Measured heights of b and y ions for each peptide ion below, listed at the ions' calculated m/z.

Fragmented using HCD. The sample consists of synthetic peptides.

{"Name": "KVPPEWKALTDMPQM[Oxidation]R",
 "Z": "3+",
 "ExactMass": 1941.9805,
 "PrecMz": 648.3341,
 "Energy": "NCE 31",
 "mz": [175.12,228.17,274.14,322.15,325.22,339.66,447.69,450.21,547.27,603.80,678.31,696.84,737.40,761.36,793.33,809.89,858.42,865.49,894.38,907.95,1007.46,1078.50,1206.60,1392.68],
 "h": [0.12,0.16,0.14,0.01,0.02,0.03,0.01,0.02,0.50,0.01,0.28,0.06,0.03,0.05,0.14,0.29,1.00,0.01,0.15,0.03,0.07,0.09,0.02,0.02],
 "assignment": ["y1+","b2+","y4++","y2+","b3+","y5++","y7++","y3+","y4+","y10++","y5+","y11++","b6+","y12++","y6+","y13++","y14++","b7+","y7+","y15++","y8+","y9+","y10+","y11+"]}

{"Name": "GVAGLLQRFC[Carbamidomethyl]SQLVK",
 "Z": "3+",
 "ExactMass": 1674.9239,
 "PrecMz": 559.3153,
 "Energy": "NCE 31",
 "mz": [147.11,157.10,228.13,244.17,246.18,285.16,359.27,398.24,398.25,487.32,511.32,519.28,583.31,639.85,696.40,715.88,724.91,734.39,760.42,809.96,881.45,1037.56,1165.61,1278.70],
 "h": [0.09,0.20,0.04,0.01,0.07,0.02,0.02,0.01,0.01,0.01,0.01,0.02,0.12,0.27,0.10,0.01,0.46,0.02,1.00,0.01,0.01,0.01,0.01,0.01],
 "assignment": ["y1+","b2+","b3+","y4++","y2+","b4+","y3+","b5+","b8++","y4+","b6+","y8++","y9++","y10++","y11++","b13++","y12++","y6+","y13++","y14++","y7+","y8+","y9+","y10+"]}

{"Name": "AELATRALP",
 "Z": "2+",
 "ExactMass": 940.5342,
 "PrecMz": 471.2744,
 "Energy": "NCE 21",
 "mz": [116.07,201.09,314.17,357.20,413.74,557.34,628.38,713.39,741.46,826.48],
 "h": [0.66,0.36,0.08,0.15,0.09,0.17,0.29,0.28,0.38,1.00],
 "assignment": ["y1+","b2+","b3+","b7++","b8++","y5+","y6+","b7+","y7+","b8+"]}

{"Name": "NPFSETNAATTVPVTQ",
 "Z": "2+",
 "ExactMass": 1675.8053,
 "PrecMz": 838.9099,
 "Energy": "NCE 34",
 "mz": [147.08,212.10,248.12,347.19,359.17,444.25,446.20,575.25,676.29,861.37,932.41],
 "h": [0.42,0.08,1.00,0.05,0.08,0.83,0.03,0.03,0.08,0.14,0.07],
 "assignment": ["y1+","b2+","y2+","y3+","b3+","y4+","b4+","b5+","b6+","b8+","b9+"]}

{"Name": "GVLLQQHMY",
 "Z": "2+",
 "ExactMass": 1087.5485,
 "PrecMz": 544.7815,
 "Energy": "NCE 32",
 "mz": [157.10,182.08,270.18,313.12,353.65,383.27,388.72,410.19,450.18,454.24,466.74,511.32,578.24,706.30,776.44,819.38,907.48,932.47],
 "h": [0.59,0.10,1.00,0.13,0.05,0.07,0.01,0.11,0.89,0.01,0.08,0.01,0.28,0.59,0.04,0.96,0.01,0.52],
 "assignment": ["b2+","y1+","b3+","y2+","y5++","b4+","b7++","y6++","y3+","b8++","y7++","b5+","y4+","y5+","b7+","y6+","b8+","y7+"]}

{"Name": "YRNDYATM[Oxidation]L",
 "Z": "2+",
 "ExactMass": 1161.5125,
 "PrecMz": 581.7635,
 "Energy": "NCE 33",
 "mz": [132.10,275.12,279.14,320.17,356.66,380.18,392.17,442.70,516.22,549.24,712.30,783.34,884.39,1031.43],
 "h": [0.13,0.02,0.54,0.09,0.04,0.17,0.03,0.07,0.05,1.00,0.70,0.91,0.57,0.17],
 "assignment": ["y1+","b4++","y2+","b2+","b5++","y3+","b6++","b7++","b8++","b4+","b5+","b6+","b7+","b8+"]}

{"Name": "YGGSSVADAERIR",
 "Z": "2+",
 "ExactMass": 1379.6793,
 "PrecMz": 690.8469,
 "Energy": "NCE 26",
 "mz": [175.12,221.09,278.11,288.20,365.15,380.21,415.73,444.30,452.18,465.26,508.78,551.25,552.29,573.35,580.80,609.32,622.28,644.38,737.31,759.41,830.45,929.52,937.39,1016.55,1093.49,1206.57],
 "h": [0.44,0.09,0.07,0.10,0.07,0.04,0.05,0.26,0.04,0.07,0.06,0.08,0.07,0.03,0.24,0.16,0.03,1.00,0.49,0.09,0.13,0.04,0.06,0.03,0.08,0.17],
 "assignment": ["y1+","b2+","b3+","y2+","b4+","y6++","y7++","y3+","b5+","y8++","y9++","b6+","y10++","y4+","y11++","y12++","b7+","y5+","b8+","y6+","y7+","y8+","b10+","y9+","b11+","b12+"]}

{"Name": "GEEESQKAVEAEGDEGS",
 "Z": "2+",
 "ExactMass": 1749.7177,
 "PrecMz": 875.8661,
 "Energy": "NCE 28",
 "mz": [106.05,163.07,187.07,292.11,316.11,407.14,445.16,464.16,479.73,532.19,544.25,579.77,593.20,644.29,660.25,664.24,730.31,788.34,793.28,859.38,892.35,958.45,963.39,1087.49,1091.49,1158.53,1219.54,1287.57,1306.58,1344.59,1435.62,1459.62,1588.66],
 "h": [0.09,0.12,0.70,0.23,0.27,0.08,0.20,0.24,0.04,0.10,0.09,0.12,0.32,0.08,0.23,0.36,0.11,0.19,0.17,0.68,0.04,1.00,0.03,0.67,0.18,0.44,0.04,0.37,0.14,0.07,0.05,0.30,0.02],
 "assignment": ["y1+","y2+","b2+","y3+","b3+","y4+","b4+","y5+","b9++","b5+","b10++","b11++","y6+","b12++","b6+","y7+","b14++","b7+","y8+","b8+","y9+","b9+","y10+","b10+","y11+","b11+","y12+","b12+","y13+","b13+","y14+","b14+","b15+"]}

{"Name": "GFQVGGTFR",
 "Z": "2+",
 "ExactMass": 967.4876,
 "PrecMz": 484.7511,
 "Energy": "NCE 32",
 "mz": [175.12,205.10,322.19,333.16,423.24,432.22,480.26,537.28,636.35,764.40],
 "h": [0.36,0.20,0.04,0.24,0.04,0.03,0.12,1.00,0.68,0.22],
 "assignment": ["y1+","b2+","y2+","b3+","y3+","b4+","y4+","y5+","y6+","y7+"]}

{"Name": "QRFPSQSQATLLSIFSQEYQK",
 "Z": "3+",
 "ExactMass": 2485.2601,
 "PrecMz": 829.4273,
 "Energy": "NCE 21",
 "mz": [147.11,275.17,438.23,465.22,480.24,515.76,521.76,565.28,566.28,567.28,621.82,622.82,679.36,695.34,722.88,779.42,782.37,828.44,831.41,852.96,896.47,929.44,959.47,960.50,1025.02,1030.51,1042.52,1106.56,1129.55,1131.55,1170.58,1242.64,1244.64,1355.72],
 "h": [0.18,0.11,0.20,0.04,0.06,0.12,0.04,0.06,0.32,0.19,0.04,0.53,0.66,0.20,0.46,0.20,0.53,0.04,0.06,0.24,0.12,1.00,0.05,0.12,0.18,0.06,0.30,0.08,0.63,0.19,0.12,0.26,0.12,0.09],
 "assignment": ["y1+","y2+","y3+","y7++","b8++","b9++","y8++","y9++","b10++","y4+","y10++","b11++","b12++","y5+","b13++","b14++","y6+","y14++","b7+","b15++","b16++","y7+","b8+","b17++","b18++","b9+","y8+","b19++","y9+","b10+","b20++","y10+","b11+","y11+"]}

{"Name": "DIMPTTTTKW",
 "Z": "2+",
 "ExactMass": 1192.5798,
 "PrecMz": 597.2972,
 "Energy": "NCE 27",
 "mz": [205.10,229.12,333.19,360.16,369.20,417.72,457.21,483.24,535.29,636.34,659.31,737.38,834.44,861.40,965.48,989.50],
 "h": [0.08,0.63,0.04,0.08,0.01,0.45,0.01,0.36,0.03,0.07,0.01,0.07,1.00,0.01,0.24,0.01],
 "assignment": ["y1+","b2+","y2+","b3+","y6++","y7++","b4+","y8++","y4+","y5+","b6+","y6+","y7+","b8+","y8+","b9+"]}

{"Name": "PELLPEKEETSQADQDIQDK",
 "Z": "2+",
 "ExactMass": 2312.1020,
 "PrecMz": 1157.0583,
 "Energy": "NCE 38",
 "mz": [147.11,227.10,262.14,340.19,390.20,453.27,503.28,618.31,746.37,807.46,817.88,861.39,930.93,932.43,936.50,1065.55,1147.52,1248.57,1377.61,1506.66,1860.85],
 "h": [0.04,1.00,0.12,0.97,0.11,0.11,0.13,0.07,0.07,0.01,0.03,0.08,0.05,0.07,0.01,0.02,0.05,0.06,0.03,0.01,0.02],
 "assignment": ["y1+","b2+","y2+","b3+","y3+","b4+","y4+","y5+","y6+","b7+","y14++","y7+","y16++","y8+","b8+","b9+","y10+","y11+","y12+","y13+","y16+"]}

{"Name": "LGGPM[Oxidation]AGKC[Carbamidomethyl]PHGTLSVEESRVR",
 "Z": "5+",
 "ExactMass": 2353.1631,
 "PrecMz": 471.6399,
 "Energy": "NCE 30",
 "mz": [171.11,175.12,228.13,259.16,274.19,323.69,325.19,388.21,437.74,457.24,481.26,489.60,537.80,542.94,585.64,588.32,604.64,616.83,628.32,646.36,677.34,685.36,709.69,733.89,813.90],
 "h": [0.18,0.20,0.04,0.61,0.07,0.18,0.03,0.04,0.05,0.16,0.15,0.11,0.13,0.20,0.08,0.21,0.48,1.00,0.75,0.05,0.21,0.30,0.05,0.91,0.31],
 "assignment": ["b2+","y1+","b3+","y4++","y2+","y5++","b4+","y6++","y7++","y12+++","y8++","y13+++","y9++","y14+++","y15+++","y10++","y16+++","y11++","y17+++","y5+","y18+++","y12++","y19+++","y13++","y14++"]}